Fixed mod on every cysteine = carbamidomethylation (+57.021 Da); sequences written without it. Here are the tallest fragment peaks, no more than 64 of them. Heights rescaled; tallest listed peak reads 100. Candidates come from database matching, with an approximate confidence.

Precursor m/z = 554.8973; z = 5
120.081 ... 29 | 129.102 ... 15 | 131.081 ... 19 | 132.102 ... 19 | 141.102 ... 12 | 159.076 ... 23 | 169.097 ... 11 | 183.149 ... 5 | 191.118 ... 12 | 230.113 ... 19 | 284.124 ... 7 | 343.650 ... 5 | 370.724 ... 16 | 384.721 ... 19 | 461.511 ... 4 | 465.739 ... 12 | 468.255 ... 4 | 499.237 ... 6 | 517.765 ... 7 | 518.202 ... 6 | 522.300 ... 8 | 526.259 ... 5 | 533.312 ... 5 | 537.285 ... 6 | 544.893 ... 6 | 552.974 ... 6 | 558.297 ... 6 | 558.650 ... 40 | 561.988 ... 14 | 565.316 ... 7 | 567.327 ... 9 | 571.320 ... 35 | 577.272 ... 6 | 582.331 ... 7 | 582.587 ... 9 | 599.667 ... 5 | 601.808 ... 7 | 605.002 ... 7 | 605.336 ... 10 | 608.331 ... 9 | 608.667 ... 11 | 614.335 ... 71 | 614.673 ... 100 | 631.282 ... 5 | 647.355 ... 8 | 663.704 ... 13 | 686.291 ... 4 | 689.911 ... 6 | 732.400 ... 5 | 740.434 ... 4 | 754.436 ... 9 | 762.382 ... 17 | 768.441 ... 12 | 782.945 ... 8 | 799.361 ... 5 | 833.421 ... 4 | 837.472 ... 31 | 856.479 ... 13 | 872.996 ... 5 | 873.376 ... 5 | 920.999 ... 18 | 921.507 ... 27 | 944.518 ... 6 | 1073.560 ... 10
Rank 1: DGRTKPIPKKGTVEGFEPADNKCLL
Match confidence: 99%
Mods: only the fixed ones | Calculated monoisotopic mass: 2769.4483 Da | Error: +0.6 ppm | Share of listed intensity explained: 53% | Bonds covered: 12 of 24 | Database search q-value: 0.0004 | Source protein: Signal recognition particle 14 kDa protein (SRP14, P37108) | Residues: 34-58 | Precursor neutral mass: 2769.450 Da | Order not shown by the fragments: D1-K5, P6-I7, P8-V13, K22-L24
Explained peaks: {"132.102": "y1", "533.312": "y4", "647.355": "y5", "762.382": "y6", "833.421": "y7", "465.739": "y8++", "558.297": "b5", "768.441": "b7", "384.721": "b7++", "689.911": "b13++", "754.436": "b14++", "782.945": "b15++", "522.300": "b15+++", "856.479": "b16++", "571.320": "b16+++", "920.999": "b17++", "614.335": "b17+++", "284.124": "PAD internal", "518.202": "DNKC internal", "526.259": "PADNK internal", "686.291": "PADNKC internal", "120.081": "immonium F", "614.673": "b17+++ M+1", "921.507": "b17++ M+1"}

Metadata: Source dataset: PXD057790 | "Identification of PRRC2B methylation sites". The sample was obtained from Homo sapiens. Sample details: strain: HEK 293T; extract: chymotrypsin digest. Proteins were cut into peptides with chymotrypsin. How were the spectra acquired? On Q Exactive, using HCD.